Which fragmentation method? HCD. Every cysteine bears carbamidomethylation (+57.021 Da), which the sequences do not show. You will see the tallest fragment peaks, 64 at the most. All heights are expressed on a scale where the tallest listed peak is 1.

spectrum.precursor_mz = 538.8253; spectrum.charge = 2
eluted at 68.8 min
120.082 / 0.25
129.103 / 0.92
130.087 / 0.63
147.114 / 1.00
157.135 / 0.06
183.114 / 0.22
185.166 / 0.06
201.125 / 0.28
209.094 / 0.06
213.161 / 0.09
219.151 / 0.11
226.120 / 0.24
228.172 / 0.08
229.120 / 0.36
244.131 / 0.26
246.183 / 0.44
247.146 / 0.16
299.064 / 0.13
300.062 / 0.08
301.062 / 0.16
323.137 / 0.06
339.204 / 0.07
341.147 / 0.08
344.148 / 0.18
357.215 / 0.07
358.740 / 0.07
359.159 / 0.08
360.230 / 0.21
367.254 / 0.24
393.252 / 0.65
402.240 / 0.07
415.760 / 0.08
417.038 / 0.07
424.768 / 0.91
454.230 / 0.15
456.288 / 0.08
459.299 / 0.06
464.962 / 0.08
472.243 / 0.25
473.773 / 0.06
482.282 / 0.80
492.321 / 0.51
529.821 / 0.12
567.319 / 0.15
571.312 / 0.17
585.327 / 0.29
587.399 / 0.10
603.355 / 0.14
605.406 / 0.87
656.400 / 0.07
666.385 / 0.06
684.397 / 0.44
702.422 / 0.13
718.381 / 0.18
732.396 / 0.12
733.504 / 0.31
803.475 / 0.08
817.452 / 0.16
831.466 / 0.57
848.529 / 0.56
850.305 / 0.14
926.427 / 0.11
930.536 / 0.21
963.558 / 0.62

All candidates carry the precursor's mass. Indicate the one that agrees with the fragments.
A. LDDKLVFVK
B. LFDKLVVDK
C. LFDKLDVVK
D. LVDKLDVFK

Result: A, LDDKLVFVK. Per candidate, the matched b and y ions number 18 for A, 4 for B, 7 for C and 8 for D.

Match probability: 0.99
Annotation:
120.08  Imm-F
129.10  y1-H2O+
130.09  y1-NH3+
147.11  y1+
185.17  int LV-CO
201.13  a2+
213.16  int LV
219.15  int VF-CO
228.17  y2-H2O+
229.12  b2+
244.13  int DK
246.18  y2+
247.15  int VF
344.15  b3+
357.22  int DKL
358.74  y6-NH3++
359.16  int DDK
360.23  int LVF
367.25  y6++
393.25  y3+
415.76  y7-H2O++
424.77  y7++
454.23  b4-H2O+
456.29  int DKLV
459.30  int LVFV
472.24  b4+
473.77  y8-NH3++
482.28  y8++
492.32  y4+
529.82  prec-H2O++
567.32  b5-H2O+
585.33  b5+
605.41  y5+
656.40  a6+
666.39  b6-H2O+
684.40  b6+
733.50  y6+
803.48  a7+
831.47  b7+
848.53  y7+
930.54  b8+
963.56  y8+